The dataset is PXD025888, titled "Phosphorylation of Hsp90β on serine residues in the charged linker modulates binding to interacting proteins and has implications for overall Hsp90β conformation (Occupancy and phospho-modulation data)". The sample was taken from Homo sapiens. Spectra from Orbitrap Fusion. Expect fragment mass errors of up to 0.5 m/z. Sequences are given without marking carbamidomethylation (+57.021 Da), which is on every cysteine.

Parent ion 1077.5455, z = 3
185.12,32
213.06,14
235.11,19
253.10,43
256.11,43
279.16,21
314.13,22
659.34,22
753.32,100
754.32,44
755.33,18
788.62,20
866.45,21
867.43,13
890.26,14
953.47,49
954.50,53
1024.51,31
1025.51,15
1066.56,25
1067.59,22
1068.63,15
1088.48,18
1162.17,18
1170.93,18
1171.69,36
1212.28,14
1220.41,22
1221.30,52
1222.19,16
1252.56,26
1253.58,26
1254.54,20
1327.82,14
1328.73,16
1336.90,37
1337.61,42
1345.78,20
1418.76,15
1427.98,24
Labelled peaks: no assignments
Potential peptides: no confident match